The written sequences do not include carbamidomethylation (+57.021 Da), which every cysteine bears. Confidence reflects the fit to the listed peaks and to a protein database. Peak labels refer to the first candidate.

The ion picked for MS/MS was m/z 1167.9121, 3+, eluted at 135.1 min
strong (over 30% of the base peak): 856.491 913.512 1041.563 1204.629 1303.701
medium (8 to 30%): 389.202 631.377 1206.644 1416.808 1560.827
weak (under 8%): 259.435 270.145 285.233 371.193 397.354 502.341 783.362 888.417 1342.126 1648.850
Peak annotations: 502.341 -> y(4) | 631.377 -> y(5) | 856.491 -> y(8) | 913.512 -> y(9) | 1041.563 -> y(10) | 1204.629 -> y(11) | 1303.701 -> y(12) | 1416.808 -> y(13) | 1560.827 -> y(15) | 389.202 -> b(4) | 270.145 -> b(3)-H2O | 371.193 -> b(4)-H2O | 888.417 -> b(9)-H2O
Plausible peptides:
* SSLTQSNTSLGSDSTLSSTSGSLVYQGPGAELLTR [high, 90%]
Monoisotopic mass: 3500.7118 Da; Mass error: +0.8 ppm; Intensity explained: 89%; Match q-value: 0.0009; Protein's organism: Mus musculus; Observed mass: 3500.714 Da

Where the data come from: The specimen is from Mus musculus. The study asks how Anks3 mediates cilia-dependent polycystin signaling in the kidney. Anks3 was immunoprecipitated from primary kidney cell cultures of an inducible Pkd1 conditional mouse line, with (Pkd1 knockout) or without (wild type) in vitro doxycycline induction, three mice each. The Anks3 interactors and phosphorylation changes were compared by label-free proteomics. Recorded for this sample: strain: Pkd1 flox/flox; Pax8rtTA; TetOCre; material: primary kidney cell culture; extract: anti-Anks3 immunoprecipitate, 75 kDa gel band. The enzyme used for digestion was trypsin. Instrument = Q Exactive Plus.